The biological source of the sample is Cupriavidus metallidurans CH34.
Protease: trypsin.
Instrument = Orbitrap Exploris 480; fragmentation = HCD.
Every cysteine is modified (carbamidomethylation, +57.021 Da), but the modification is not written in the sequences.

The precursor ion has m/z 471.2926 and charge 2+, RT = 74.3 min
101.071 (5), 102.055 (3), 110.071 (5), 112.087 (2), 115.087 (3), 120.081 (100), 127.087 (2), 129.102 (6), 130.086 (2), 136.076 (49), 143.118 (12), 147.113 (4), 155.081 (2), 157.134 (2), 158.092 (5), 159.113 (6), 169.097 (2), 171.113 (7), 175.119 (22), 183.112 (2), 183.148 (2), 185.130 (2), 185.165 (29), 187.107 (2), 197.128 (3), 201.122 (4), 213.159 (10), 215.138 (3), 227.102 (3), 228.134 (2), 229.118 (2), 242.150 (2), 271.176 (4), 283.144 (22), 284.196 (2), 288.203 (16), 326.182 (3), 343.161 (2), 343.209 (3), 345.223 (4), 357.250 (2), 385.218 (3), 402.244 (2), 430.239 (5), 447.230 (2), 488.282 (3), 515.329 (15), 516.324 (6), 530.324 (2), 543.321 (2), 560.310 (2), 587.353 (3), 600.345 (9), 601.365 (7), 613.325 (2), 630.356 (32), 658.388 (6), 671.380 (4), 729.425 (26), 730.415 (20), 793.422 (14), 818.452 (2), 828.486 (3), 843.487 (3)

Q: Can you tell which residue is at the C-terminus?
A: Arginine [R].

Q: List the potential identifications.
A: LVAALEGLR (confident)

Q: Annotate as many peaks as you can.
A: Imm-E 102.06 | Imm-R-NH3 112.09 | y1-NH3 158.09 | y1 175.12 | a2 185.17 | b2 213.16 | VAA internal 242.15 | y2-NH3 271.18 | b3 284.20 | y2 288.20 | y3 345.22 | y5 587.35 | y6 658.39 | y7 729.43 | y8 828.49
Likely interfering peptide: FYDLNLR/2 at m/z 470.75, with y3 402.24 | y4 515.33 | y5 630.36 | y6 793.42